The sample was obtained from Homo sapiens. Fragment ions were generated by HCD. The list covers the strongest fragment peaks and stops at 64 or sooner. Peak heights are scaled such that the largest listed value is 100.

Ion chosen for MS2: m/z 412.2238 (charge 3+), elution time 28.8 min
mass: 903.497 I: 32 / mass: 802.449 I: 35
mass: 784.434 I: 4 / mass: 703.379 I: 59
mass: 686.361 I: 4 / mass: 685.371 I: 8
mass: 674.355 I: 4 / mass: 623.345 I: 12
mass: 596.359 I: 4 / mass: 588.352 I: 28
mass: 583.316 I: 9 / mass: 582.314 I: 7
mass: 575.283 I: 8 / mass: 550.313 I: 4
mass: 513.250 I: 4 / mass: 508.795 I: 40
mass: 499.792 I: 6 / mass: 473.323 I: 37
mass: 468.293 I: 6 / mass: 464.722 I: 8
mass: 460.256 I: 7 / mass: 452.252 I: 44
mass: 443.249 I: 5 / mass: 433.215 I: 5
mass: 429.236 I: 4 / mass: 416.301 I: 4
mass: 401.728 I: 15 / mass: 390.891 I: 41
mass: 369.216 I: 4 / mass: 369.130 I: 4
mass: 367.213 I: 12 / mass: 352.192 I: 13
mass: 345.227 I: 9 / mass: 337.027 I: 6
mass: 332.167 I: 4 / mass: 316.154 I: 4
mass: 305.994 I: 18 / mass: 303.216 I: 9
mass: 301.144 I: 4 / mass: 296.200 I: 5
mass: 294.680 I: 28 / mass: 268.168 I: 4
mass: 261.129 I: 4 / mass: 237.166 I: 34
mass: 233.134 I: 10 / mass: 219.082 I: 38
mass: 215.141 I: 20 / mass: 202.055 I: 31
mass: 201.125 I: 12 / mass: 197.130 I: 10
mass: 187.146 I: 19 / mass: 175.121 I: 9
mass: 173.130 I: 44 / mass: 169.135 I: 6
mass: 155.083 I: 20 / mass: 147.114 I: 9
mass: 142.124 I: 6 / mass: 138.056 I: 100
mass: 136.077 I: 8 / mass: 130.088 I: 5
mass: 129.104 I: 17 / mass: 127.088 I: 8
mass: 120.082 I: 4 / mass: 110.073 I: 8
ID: AM[Oxidation]ITVDDGIRK, probability 0.99
Modifications: oxidation on M2; Formula: C51H91N15O18S; Monoisotopic mass: 1233.6387 Da; Share of listed intensity explained: 70%; From protein: Epidermal growth factor receptor kinase substrate 8 (EPS8, Q12929); Taxon: Homo sapiens; Neutral mass: 1233.650 Da; Stretches of unproven order: none
Annotated peaks:
| m/z | ion |
|---|---|
| 703.379 | y6 |
| 452.252 | y8 2+ |
| 173.130 | TV-CO internal |
| 390.891 | precursor-CH4SO 3+ |
| 508.795 | y9 2+ |
| 219.082 | b2 |
| 473.323 | y4 |
| 802.449 | y7 |
| 237.166 | y4 2+ |
| 903.497 | y8 |
| 588.352 | y5 |
| 294.680 | y5 2+ |
| 155.083 | b2-CH4SO |
| 215.141 | IT internal |
| 187.146 | IT-CO internal |
| 129.104 | y1-H2O |
| 401.728 | y7 2+ |
| 352.192 | y6 2+ |
| 201.125 | TV internal |
| 233.134 | M[Oxidation]I-CO internal |
| 197.130 | IT-H2O internal |
| 303.216 | y2 |
| 583.316 | b6-CH4SO |
| 147.114 | y1 |
| 685.371 | y6-H2O |
| 582.314 | y10 2+ |
| 499.792 | y9-H2O 2+ |
| 130.088 | y1-NH3 |
| 443.249 | y8-H2O 2+ |
| 433.215 | b4 |
| 784.434 | y7-H2O |
| 550.313 | y10-CH4SO 2+ |
| 316.154 | TVD internal |
| 369.216 | b4-CH4SO |
| 268.168 | b3-CH4SO |
| 416.301 | y3 |
| 429.236 | ITVD internal |
| 332.167 | b3 |
| 261.129 | M[Oxidation]I internal |